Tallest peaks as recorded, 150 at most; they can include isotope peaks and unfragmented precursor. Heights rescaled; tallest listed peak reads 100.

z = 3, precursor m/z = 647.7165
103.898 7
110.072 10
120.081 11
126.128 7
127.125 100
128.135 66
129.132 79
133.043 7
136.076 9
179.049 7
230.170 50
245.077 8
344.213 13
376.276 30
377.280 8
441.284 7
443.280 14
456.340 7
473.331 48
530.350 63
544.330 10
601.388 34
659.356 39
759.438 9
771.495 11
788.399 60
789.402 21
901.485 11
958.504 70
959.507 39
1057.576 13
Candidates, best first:
1) [TMT6plex]-NVTDEIGVLGIAGPK[TMT6plex], probability 99%
Chemical formula: C81[13C]8H151N19[15N]2O26; Monoisotopic mass: 1940.1348 Da; Precursor mass error: -3.7 ppm; Explained intensity: 91%; Backbone bonds with an ion: 13 of 14; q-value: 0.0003; Protein: Dimethylglycine dehydrogenase, mitochondrial (dmgdh, A0AC58IBU5); Location: 620-634; Protein's organism: Danio rerio; Measured neutral mass: 1940.128 Da
Peaks accounted for: y1 376.276, y2 473.331, y3 530.350, y4 601.388, y6 771.495, b1 344.213, b2 443.280, b3 544.330, b4 659.356, b5 788.399, b6 901.485, b7 958.504, b8 1057.576, DE internal 245.077, cleaved tag 230.170, reporter ion 126.128, reporter ion 127.125, reporter ion 128.135, reporter ion 129.132, y1 13C 377.280, b5 13C 789.402, b7 13C 959.507

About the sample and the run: This one is from Danio rerio. Conditions of this sample: material: liver; time: 21 days exposure. Cleavage enzyme: trypsin. Note that the instrument was Q Exactive.